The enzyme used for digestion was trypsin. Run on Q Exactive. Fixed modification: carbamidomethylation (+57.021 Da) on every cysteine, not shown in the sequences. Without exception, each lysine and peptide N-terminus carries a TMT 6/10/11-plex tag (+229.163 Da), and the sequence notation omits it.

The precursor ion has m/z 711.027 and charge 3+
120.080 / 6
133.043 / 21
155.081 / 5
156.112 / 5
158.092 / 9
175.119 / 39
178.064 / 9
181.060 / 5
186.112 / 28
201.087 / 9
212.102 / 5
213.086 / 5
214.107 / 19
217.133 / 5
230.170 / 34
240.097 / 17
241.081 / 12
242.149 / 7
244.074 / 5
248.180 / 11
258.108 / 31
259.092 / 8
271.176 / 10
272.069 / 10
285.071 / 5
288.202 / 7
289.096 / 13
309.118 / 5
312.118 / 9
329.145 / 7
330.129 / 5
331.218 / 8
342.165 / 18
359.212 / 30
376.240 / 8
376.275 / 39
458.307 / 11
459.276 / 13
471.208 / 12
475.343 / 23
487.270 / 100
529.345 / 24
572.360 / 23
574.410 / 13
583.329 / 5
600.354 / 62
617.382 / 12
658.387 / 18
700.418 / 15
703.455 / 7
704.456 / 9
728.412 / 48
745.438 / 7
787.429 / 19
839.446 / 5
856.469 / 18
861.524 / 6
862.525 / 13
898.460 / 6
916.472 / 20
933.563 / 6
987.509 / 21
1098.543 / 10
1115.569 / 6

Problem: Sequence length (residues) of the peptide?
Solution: A total of 16 residues.

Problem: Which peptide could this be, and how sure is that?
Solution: EQLQQCQAEEEAGLLR [firm]

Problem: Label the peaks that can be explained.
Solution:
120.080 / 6 unassigned
133.043 / 21 imm. C(cam)
155.081 / 5 unassigned
156.112 / 5 unassigned
158.092 / 9 y_1-NH3
175.119 / 39 y_1
178.064 / 9 unassigned
181.060 / 5 unassigned
186.112 / 28 unassigned
201.087 / 9 int AE
212.102 / 5 unassigned
213.086 / 5 unassigned
214.107 / 19 unassigned
217.133 / 5 unassigned
230.170 / 34 cleaved tag
240.097 / 17 int EAG-H2O
241.081 / 12 int EE-H2O
242.149 / 7 int QL
244.074 / 5 unassigned
248.180 / 11 unassigned
258.108 / 31 int EAG
259.092 / 8 int EE
271.176 / 10 y_2-NH3
272.069 / 10 unassigned
285.071 / 5 unassigned
288.202 / 7 y_2
289.096 / 13 int QC
309.118 / 5 unassigned
312.118 / 9 int AEE-H2O
329.145 / 7 int QAE
330.129 / 5 int AEE
331.218 / 8 a_1
342.165 / 18 unassigned
359.212 / 30 b_1
376.240 / 8 unassigned
376.275 / 39 unassigned
458.307 / 11 y_4
459.276 / 13 a_2
471.208 / 12 unassigned
475.343 / 23 unassigned
487.270 / 100 b_2
529.345 / 24 y_5
572.360 / 23 a_3
574.410 / 13 unassigned
583.329 / 5 b_3-NH3
600.354 / 62 b_3
617.382 / 12 unassigned
658.387 / 18 y_6
700.418 / 15 a_4
703.455 / 7 unassigned
704.456 / 9 unassigned
728.412 / 48 b_4
745.438 / 7 unassigned
787.429 / 19 y_7
839.446 / 5 b_5-NH3
856.469 / 18 b_5
861.524 / 6 unassigned
862.525 / 13 unassigned
898.460 / 6 y_8-H2O
916.472 / 20 y_8
933.563 / 6 unassigned
987.509 / 21 y_9
1098.543 / 10 y_10-NH3
1115.569 / 6 y_10